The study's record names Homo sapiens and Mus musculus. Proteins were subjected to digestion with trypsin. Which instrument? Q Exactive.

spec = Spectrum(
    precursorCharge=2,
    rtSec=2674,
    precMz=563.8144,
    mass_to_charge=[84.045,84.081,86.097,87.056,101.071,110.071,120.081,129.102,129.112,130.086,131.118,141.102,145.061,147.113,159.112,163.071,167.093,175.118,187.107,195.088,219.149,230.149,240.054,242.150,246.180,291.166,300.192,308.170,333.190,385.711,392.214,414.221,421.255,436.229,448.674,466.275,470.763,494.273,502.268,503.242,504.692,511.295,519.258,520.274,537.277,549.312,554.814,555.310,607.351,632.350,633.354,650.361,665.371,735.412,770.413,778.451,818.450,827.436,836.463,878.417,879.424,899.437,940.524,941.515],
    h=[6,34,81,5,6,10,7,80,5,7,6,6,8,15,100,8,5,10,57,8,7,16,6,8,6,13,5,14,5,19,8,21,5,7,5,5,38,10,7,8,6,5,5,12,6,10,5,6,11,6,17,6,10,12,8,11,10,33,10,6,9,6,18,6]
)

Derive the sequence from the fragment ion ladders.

The precursor m/z of 563.8144 at charge 2+ translates to a neutral mass of 1125.614 Da.

Reading from the C-terminal end, the y series starts at water plus a proton (19.018):
y2 163.071: +144.053 = possibly G + S (order not shown)
y3 291.166: +128.095 = K
y4 392.214: +101.048 = T
y5 520.274: +128.060 = Q
y6 633.354: +113.080 = L/I
y7 770.413: +137.059 = H
y8 827.436: +57.023 = G
y9 940.524: +113.088 = L/I
Intact peptide (MH+) less the final y ion: 186.10 = possibly W, or S + V (order not shown)

b series, read from the N-terminus, beginning at a proton (1.007):
b2 187.107: +186.100 = possibly S + V (order not shown)
b3 300.192: +113.085 = L/I
b5 494.273: +194.081 = possibly G + H (order not shown)
b6 607.351: +113.078 = L/I
b7 735.412: +128.061 = Q
b8 836.463: +101.051 = T
Going from the last b ion to the whole peptide (MH+ minus water): 272.15 = a gap of unknown composition

Result: <186.100>LGHLQTK<144.053>, incomplete where a mass is shown. Each L may be isoleucine.

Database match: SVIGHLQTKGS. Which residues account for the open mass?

SV weighs 186.100, for the gap of 186.100.
GS weighs 144.053, for the gap of 144.053.
Whole peptide: calculated 1125.614 Da, measured 1125.614.

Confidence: 99%
Peaks accounted for:
163.07 → y2 +GS
291.17 → y3 +K
392.21 → y4 +T
520.27 → y5 +Q
633.35 → y6 +L
770.41 → y7 +H
385.71 → y7^2
827.44 → y8 +G
414.22 → y8^2
940.52 → y9 +I
470.76 → y9^2
187.11 → b2 +SV
300.19 → b3 +I
494.27 → b5 +GH
607.35 → b6 +L
735.41 → b7 +Q
836.46 → b8 +T
511.30 → b10^2 +KG
145.06 → y2-H2O
502.27 → y5-H2O
503.24 → y5-NH3
818.45 → b8-H2O
159.11 → a2
466.28 → a5
554.81 → prec-H2O^2
167.09 → internal-GH-CO
195.09 → internal-GH
230.15 → internal-TK
242.15 → internal-LQ
308.17 → internal-IGH
421.26 → internal-IGHL
436.23 → internal-GHLQ
84.05 → immonium Q-NH3
84.08 → immonium K-NH3
86.10 → immonium L/I
101.07 → immonium Q
110.07 → immonium H